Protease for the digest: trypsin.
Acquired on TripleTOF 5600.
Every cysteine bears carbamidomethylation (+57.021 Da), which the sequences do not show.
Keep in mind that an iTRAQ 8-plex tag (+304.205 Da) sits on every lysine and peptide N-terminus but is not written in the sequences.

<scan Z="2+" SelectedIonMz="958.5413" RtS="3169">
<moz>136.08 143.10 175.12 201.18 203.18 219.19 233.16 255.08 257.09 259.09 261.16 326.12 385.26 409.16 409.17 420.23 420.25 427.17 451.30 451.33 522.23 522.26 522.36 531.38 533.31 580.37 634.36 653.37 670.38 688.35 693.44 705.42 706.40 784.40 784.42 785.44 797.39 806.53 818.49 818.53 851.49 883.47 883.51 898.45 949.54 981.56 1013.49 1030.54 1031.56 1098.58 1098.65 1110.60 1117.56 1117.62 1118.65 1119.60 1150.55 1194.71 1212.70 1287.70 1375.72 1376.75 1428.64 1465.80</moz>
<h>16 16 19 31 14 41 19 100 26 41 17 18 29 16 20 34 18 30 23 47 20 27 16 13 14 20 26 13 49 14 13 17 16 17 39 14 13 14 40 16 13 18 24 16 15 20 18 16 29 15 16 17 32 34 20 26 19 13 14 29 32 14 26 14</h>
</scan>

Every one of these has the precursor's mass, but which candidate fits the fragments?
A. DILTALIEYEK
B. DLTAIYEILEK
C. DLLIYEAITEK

Option B, DLTAIYEILEK.

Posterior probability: 0.99
Peaks accounted for: y1 (451.33), y2 (580.37), y3 (693.44), y4 (806.53), y6 (1098.65), b1 (420.25), b3 (634.36), b4 (705.42), b5 (818.49), b6 (981.56), b7 (1110.60), b10 (1465.80), y7-NH3 (1194.71), Imm-Y (136.08)